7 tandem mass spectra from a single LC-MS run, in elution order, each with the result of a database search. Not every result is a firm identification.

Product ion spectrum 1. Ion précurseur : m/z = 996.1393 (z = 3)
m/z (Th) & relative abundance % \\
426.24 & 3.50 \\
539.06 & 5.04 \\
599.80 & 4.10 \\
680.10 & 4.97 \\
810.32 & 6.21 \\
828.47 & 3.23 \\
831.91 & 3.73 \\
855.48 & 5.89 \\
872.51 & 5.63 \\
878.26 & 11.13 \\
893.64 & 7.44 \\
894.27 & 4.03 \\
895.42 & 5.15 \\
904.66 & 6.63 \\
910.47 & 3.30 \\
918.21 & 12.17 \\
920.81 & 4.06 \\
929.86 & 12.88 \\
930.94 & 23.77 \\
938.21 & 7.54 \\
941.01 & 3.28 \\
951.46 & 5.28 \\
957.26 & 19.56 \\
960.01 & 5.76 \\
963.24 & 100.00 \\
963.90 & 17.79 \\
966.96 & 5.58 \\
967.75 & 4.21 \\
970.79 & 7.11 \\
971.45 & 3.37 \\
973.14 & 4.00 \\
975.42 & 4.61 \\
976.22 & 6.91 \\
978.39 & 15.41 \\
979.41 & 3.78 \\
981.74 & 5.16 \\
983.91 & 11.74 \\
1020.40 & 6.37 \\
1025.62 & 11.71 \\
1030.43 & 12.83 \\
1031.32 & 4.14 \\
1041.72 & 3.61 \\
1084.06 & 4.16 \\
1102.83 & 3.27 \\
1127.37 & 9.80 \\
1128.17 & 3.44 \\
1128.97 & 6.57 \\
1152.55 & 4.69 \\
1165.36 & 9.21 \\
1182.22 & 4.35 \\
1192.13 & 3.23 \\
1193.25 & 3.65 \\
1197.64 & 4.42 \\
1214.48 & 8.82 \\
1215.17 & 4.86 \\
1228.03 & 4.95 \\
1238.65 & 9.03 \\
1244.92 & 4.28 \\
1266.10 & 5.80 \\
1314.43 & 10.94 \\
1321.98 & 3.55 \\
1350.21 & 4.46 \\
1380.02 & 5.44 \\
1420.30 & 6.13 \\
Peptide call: TGQAGSLSGS(+79.97)PKPFS(+79.97)PQAPTPIMTKPDK picked at isotope +1
Confidence in the match: 25%
Other possibilities: TGQAGS(+79.97)LSGSPKPFS(+79.97)PQAPTPIMTKPDK picked at isotope +1, 25%; TGQAGSLS(+79.97)GSPKPFS(+79.97)PQAPTPIMTKPDK picked at isotope +1, 15%
Positional isomers that this scan does not fully resolve.
Peak annotations for the leading candidate:
- y16^2, 918.21
- b18^2 or b19-98^2, 929.86
- precursor-98^3, 963.24
- b19^2, 978.39
- y9 or y18^2, 1030.43
- y10, 1127.37
- y10 M+1, 1128.17
- y24^2 or b25^2, 1314.43
- y25^2, 1350.21

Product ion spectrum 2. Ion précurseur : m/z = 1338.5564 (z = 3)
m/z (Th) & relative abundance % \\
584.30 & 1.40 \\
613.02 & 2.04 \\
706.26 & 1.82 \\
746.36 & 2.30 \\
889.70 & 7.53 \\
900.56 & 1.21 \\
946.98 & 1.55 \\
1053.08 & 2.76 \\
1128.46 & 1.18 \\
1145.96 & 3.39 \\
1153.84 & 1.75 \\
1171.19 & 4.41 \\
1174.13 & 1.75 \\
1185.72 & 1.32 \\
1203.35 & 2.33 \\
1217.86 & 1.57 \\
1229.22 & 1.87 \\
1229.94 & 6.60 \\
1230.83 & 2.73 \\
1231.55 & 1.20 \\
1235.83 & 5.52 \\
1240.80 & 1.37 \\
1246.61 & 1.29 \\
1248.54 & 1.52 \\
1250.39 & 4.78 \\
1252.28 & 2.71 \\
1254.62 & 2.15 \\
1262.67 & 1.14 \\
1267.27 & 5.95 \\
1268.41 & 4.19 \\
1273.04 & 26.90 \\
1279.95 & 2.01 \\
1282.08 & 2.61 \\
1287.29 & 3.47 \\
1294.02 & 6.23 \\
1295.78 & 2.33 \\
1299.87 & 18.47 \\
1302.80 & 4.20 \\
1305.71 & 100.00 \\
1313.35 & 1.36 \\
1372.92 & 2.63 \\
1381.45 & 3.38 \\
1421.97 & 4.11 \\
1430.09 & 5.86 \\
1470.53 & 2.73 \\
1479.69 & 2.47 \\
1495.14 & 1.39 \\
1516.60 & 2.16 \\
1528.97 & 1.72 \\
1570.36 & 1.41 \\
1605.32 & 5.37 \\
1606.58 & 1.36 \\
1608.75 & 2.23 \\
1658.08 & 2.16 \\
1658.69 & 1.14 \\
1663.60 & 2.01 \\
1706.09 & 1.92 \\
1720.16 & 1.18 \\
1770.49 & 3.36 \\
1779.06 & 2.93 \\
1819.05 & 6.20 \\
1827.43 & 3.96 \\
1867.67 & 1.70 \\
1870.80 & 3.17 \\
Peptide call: LPSSTDKEVVDT(+79.97)LSNGS(+79.97)ETDGDDTPRDISDMTPDSR picked at isotope +1
Confidence in the match: 15%
Other possibilities: LPSSTDKEVVDT(+79.97)LSNGSET(+79.97)DGDDTPRDISDMTPDSR picked at isotope +1, 10%; LPSSTDKEVVDTLS(+79.97)N(+0.98)GS(+79.97)ETDGDDTPRDISDMTPDSR, 10%; LPSSTDKEVVDT(+79.97)LSNGSETDGDDT(+79.97)PRDISDMTPDSR picked at isotope +1, 10%
Peak annotations for the leading candidate:
- b12-98, 1254.62
- y24-98^2, 1282.08
- precursor-98^3, 1305.71
- b30-98^2, 1605.32
- b33^2, 1819.05
- b34-98^2, 1827.43
- b35-98^2, 1870.80

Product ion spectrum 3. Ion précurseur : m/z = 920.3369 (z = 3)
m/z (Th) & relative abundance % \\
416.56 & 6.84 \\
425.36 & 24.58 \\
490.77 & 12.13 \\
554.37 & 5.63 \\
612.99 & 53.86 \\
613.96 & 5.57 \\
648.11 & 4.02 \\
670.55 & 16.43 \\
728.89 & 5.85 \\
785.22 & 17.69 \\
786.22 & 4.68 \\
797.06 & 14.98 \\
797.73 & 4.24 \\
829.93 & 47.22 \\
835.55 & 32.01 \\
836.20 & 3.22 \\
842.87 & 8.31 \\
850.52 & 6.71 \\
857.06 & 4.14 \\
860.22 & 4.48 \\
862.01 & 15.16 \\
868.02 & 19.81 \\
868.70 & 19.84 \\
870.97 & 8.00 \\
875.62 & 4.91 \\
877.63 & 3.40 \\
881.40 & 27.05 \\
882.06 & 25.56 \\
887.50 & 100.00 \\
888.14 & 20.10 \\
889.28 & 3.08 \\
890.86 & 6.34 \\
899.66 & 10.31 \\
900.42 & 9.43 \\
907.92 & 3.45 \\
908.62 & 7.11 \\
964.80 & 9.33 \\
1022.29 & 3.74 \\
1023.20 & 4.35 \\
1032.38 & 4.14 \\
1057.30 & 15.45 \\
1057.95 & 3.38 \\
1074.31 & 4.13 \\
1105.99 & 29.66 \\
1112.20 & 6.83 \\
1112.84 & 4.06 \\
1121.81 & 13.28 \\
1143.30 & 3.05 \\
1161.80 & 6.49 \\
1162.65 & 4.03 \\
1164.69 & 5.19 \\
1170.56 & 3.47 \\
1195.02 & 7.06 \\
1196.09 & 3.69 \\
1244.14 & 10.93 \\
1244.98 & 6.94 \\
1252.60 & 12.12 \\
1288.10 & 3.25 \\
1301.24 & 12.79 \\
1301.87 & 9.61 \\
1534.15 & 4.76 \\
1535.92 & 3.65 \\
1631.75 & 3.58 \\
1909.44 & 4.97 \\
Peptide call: GVDFES(+79.97)DEDDDDDPFMSSSC(+57.02)PRR picked at isotope +1
Confidence in the match: 99%
Formula: C107H157N30O50PS2
Calculated mass: 2756.9844 Da
Share of listed intensity explained: 60%
Peak annotations:
- y7^2, 425.36
- y8^2, 490.77
- y10^2, 612.99
- y11^2, 670.55
- y13^2, 785.22
- y20^3, 829.93
- y21-98^3, 835.55
- y14^2, 842.87
- y21^3, 868.02
- precursor-98^3, 887.50
- y16^2, 964.80
- y17^2, 1022.29
- y18-98^2 or b9-17, 1057.30
- b9, 1074.31
- y18^2, 1105.99
- y19-98^2, 1121.81
- y19^2, 1170.56
- y20-98^2, 1195.02
- y20^2, 1244.14
- y21-98^2, 1252.60
- y21^2, 1301.24
- b16, 1909.44

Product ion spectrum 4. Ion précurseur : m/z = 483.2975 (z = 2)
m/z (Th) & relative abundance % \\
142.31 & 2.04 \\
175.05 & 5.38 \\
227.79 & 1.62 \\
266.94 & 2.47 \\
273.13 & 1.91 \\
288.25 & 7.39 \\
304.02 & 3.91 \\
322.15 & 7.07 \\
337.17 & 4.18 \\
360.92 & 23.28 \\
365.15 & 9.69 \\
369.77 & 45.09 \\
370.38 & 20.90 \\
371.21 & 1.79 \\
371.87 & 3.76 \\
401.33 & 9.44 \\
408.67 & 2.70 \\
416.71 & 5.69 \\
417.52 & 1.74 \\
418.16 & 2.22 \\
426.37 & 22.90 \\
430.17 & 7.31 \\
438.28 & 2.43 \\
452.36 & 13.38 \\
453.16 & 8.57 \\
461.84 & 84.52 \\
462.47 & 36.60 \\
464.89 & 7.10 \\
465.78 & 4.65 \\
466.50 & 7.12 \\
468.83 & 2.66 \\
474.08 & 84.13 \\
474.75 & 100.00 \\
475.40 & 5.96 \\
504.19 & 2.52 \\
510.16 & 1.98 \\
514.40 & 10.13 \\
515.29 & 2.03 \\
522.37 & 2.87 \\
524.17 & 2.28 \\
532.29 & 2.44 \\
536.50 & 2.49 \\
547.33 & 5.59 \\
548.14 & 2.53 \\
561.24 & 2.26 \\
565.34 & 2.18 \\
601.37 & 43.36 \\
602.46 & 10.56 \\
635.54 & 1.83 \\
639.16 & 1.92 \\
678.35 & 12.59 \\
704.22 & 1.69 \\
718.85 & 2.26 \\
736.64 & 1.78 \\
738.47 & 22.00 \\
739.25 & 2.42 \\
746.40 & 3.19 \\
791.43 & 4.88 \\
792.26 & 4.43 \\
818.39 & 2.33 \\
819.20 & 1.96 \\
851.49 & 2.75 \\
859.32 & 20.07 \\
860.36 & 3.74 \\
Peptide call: (+43.01)-ALHSLLLR
Confidence in the match: 85%
Formula: C43H76N14O11
Calculated mass: 964.5818 Da
Precursor error: -1.4 ppm
Share of listed intensity explained: 49%
Peak annotations:
- y1, 175.05
- y2, 288.25
- a3, 337.17
- y6-18^2, 360.92
- b3, 365.15
- y6^2, 369.77
- y3, 401.33
- y7^2, 426.37
- b4, 452.36
- precursor-18^2, 474.75
- y4, 514.40
- y4 M+1, 515.29
- b5-18, 547.33
- b5-18 M+1, 548.14
- b5, 565.34
- y5, 601.37
- y5 M+1, 602.46
- b6, 678.35
- y6, 738.47
- b7, 791.43
- y7, 851.49

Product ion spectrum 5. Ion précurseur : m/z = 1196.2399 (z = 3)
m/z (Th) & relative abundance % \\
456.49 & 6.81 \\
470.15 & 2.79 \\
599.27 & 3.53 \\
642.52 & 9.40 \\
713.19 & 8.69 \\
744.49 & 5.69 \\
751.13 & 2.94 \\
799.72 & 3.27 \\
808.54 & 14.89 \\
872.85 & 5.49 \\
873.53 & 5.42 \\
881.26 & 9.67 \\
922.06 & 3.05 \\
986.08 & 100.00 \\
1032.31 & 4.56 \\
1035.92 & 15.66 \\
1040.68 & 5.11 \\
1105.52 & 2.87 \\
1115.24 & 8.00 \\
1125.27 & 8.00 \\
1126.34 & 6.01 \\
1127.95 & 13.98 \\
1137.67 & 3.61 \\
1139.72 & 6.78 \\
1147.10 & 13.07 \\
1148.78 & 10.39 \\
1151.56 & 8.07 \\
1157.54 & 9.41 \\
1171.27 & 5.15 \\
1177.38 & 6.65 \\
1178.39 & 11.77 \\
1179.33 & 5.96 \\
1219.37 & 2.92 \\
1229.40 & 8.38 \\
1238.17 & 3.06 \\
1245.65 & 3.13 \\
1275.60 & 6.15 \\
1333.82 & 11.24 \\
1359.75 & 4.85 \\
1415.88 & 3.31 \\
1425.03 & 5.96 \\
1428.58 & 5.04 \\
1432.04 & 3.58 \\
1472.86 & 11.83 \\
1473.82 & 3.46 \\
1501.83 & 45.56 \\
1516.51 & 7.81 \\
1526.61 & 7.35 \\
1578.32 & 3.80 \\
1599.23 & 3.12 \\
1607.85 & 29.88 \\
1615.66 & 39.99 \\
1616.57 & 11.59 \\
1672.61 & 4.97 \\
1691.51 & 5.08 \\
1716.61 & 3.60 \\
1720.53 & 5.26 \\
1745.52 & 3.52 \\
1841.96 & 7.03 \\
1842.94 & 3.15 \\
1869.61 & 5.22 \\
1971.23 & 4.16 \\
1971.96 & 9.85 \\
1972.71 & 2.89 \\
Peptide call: SGVGAPDPGAAHAEGELVPEPEQDFGGDSVAPLDLGK picked at isotope +1
Confidence in the match: 90%
Formula: C155H237N41O57
Calculated mass: 3584.6907 Da
Share of listed intensity explained: 59%
Peak annotations:
- y6, 642.52
- y7, 713.19
- b18^2, 808.54
- y17^2, 872.85
- y9-18, 881.26
- y19^2, 986.08
- y20^2, 1035.92
- b24-18^2, 1147.10
- b25^2, 1229.40
- y13, 1275.60
- b31^2, 1472.86
- y30^2, 1501.83
- b17, 1516.51
- y32^2, 1607.85
- b18, 1615.66
- b18 M+1, 1616.57
- b36^2, 1720.53
- b20, 1841.96
- b20 M+1, 1842.94

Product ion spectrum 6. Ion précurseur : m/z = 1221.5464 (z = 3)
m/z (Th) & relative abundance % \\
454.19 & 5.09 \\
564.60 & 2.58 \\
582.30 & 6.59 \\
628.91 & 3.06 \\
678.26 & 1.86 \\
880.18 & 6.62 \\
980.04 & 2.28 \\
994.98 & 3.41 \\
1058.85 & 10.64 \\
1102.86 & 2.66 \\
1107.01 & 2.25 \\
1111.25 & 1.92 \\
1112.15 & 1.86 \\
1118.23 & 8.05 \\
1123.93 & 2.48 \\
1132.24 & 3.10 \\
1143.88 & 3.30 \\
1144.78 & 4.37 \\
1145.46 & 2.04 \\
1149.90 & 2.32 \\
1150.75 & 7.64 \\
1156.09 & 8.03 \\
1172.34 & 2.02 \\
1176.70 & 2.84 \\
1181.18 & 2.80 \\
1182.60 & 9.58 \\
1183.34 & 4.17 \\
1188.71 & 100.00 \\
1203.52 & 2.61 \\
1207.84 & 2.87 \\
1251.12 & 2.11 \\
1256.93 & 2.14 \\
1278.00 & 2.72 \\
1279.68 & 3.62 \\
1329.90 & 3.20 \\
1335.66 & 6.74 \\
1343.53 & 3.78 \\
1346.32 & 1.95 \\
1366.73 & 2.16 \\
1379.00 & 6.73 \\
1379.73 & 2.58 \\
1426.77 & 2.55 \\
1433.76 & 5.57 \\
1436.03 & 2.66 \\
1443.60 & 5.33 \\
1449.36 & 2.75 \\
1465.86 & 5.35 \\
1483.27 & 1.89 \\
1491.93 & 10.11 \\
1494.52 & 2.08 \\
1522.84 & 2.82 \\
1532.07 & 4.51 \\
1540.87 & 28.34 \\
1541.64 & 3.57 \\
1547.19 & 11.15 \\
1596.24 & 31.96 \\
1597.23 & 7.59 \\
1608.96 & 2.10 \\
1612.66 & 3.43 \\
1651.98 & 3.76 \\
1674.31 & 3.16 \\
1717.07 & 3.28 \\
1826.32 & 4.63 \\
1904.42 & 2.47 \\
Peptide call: NPEIQPLLSLGDYS(+79.97)T(+79.97)DEEEDEFLDKQHVIK picked at isotope +1
Confidence in the match: 55%
Other possibilities: NPEIQPLLSLGDY(+79.97)S(+79.97)TDEEEDEFLDKQHVIK picked at isotope +1, 15%; NPEIQPLLS(+79.97)LGDYS(+79.97)TDEEEDEFLDKQHVIK picked at isotope +1, 5%; NPEIQPLLSLGDY(+79.97)ST(+79.97)DEEEDEFLDKQHVIK picked at isotope +1, 5%
Positional isomers that this scan does not fully resolve.
Peak annotations for the leading candidate:
- b4, 454.19
- b5, 582.30
- y10^2, 628.91
- y14^2, 880.18
- y28-98^3, 1118.23
- precursor-98^3, 1188.71
- b20^2, 1203.52
- y21^2, 1335.66
- y22^2, 1379.00
- y25-98^2 or y24^2, 1491.93
- y25^2, 1540.87

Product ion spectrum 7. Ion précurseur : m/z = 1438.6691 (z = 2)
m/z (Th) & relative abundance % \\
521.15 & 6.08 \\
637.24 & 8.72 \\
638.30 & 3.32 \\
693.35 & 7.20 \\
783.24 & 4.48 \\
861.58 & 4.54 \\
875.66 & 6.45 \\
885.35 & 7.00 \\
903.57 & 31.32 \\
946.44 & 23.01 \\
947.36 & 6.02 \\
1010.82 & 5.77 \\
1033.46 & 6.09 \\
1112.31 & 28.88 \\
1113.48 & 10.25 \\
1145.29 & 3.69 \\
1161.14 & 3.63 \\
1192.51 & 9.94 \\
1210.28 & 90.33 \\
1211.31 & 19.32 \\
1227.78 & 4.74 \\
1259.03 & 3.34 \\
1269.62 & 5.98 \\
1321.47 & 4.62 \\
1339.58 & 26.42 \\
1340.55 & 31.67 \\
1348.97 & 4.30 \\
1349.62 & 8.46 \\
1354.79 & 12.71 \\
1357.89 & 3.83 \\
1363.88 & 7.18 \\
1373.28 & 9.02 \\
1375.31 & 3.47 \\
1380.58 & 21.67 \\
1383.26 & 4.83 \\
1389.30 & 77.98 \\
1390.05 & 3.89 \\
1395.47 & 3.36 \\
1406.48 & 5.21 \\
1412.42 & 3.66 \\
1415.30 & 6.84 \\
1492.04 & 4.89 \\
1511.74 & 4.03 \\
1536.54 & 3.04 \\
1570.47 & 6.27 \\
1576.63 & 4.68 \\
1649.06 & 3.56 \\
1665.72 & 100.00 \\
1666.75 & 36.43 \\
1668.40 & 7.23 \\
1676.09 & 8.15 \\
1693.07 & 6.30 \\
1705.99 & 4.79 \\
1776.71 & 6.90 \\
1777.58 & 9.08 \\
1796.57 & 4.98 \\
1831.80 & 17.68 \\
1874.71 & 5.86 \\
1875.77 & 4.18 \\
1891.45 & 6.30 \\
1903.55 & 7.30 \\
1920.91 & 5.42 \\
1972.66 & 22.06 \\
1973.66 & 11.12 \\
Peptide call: HLLTDLPLPPELPGGDPS(+79.97)PPDS(+79.97)PEPK picked at isotope +1
Confidence in the match: 90%
Formula: C123H193N29O46P2
Calculated mass: 2874.3130 Da
Share of listed intensity explained: 66%
Peak annotations:
- y5, 637.24
- y5 M+1, 638.30
- b6, 693.35
- a8, 875.66
- b8-18, 885.35
- b8, 903.57
- y8, 946.44
- y8 M+1, 947.36
- y10-98, 1112.31
- y10-18, 1192.51
- y10, 1210.28
- y10 M+1, 1211.31
- b12, 1339.58
- precursor-98^2, 1389.30
- y14, 1536.54
- b16, 1665.72
- b16 M+1, 1666.75
- y17-98, 1777.58
- b18-98, 1831.80
- y18-98, 1874.71
- y18, 1972.66
- y18 M+1, 1973.66

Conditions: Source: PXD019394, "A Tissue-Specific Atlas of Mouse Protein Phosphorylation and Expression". Species: Mus musculus. The sample: run type: fraction series; material: testis; extract: phosphopeptides, SCX-IMAC enrichment; fraction: 8. The protein sample was treated with trypsin for digestion. The mass spectrometer used was LTQ Orbitrap, with CID as the fragmentation method. Fragment tolerance: 0.5 m/z.